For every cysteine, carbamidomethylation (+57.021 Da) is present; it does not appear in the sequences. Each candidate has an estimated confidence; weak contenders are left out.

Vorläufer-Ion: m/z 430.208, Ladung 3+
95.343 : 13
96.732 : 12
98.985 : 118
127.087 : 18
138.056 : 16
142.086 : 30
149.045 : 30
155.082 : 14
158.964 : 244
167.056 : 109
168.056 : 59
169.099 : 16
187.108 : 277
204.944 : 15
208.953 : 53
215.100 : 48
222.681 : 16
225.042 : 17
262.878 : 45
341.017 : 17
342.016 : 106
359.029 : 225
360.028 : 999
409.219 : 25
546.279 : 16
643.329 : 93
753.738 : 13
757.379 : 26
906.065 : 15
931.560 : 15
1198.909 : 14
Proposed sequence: DVVAM(ox)NPHSFR [confident]
PTMs: oxidation on M5; Matched intensity: 18%; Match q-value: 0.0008; Protein: Phosphoketolase (BJF96_g5862, A0A2J8DGH6); Residues: 428-438; Species: Verticillium dahliae; Measured neutral mass: 1287.602 Da; Order taken from the database: D1-V2, V3-M5, S9-R11
Fragment ions: 187.108 a2; 215.100 b2; 409.219 y3; 546.279 y4; 643.329 y5; 757.379 y6

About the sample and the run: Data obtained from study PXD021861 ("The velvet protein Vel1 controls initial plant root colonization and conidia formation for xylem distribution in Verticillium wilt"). The material is from Verticillium dahliae JR2. The sample: strain: JR2; material: mycelium; medium: potato dextrose medium; time: 72 h growth; extract: GFP-Trap affinity pull-down. Cleaved with trypsin. The spectra were recorded on Q Exactive HF. Where isotope peaks gave a fragment's charge, it was converted to its singly charged m/z.